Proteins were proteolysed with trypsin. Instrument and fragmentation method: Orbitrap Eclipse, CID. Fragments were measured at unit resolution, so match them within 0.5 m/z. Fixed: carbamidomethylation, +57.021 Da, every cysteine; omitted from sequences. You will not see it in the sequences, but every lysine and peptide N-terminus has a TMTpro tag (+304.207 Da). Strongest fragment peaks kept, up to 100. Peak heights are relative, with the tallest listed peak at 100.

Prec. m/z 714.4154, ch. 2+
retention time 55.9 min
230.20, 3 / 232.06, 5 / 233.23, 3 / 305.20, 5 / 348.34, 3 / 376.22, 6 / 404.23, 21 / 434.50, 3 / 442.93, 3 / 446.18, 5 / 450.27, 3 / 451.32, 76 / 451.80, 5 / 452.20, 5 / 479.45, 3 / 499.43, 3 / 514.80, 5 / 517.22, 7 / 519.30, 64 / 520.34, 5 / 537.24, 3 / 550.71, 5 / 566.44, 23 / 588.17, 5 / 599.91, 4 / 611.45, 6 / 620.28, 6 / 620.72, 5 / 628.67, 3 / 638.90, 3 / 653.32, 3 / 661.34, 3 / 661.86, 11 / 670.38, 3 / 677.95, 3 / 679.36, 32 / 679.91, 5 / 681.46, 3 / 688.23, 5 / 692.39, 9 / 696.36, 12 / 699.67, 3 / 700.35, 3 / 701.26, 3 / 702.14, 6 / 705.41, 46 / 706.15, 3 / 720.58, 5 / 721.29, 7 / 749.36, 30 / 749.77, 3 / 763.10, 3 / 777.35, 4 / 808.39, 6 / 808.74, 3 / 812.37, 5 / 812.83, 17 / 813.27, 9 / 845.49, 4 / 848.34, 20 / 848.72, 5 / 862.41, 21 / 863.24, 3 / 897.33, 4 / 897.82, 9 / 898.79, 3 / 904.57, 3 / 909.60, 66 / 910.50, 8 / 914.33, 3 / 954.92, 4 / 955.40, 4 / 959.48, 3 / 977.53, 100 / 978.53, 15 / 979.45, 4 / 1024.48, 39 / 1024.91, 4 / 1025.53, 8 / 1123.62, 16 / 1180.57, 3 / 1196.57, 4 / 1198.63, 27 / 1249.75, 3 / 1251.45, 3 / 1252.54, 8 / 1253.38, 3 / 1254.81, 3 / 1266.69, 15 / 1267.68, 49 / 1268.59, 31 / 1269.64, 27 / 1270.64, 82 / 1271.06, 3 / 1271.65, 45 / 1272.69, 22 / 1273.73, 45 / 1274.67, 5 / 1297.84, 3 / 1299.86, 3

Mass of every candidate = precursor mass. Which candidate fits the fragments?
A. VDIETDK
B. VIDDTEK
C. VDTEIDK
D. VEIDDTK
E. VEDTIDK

VDTEIDK, candidate C. Per candidate, the matched b and y ions number 8 for A, 7 for B, 12 for C, 4 for D and 8 for E.

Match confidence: 0.99
Fragment annotation:
* 376.22 = a1
* 404.23 = b1
* 451.32 = y1
* 519.30 = b2
* 520.34 = b2 isotope
* 566.44 = y2
* 620.28 = b3
* 679.36 = y3
* 705.41 = parent-H2O++
* 749.36 = b4
* 808.39 = y4
* 862.41 = b5
* 863.24 = b5 isotope
* 909.60 = y5
* 910.50 = y5 isotope
* 959.48 = b6-H2O
* 977.53 = b6
* 978.53 = b6 isotope
* 1024.48 = y6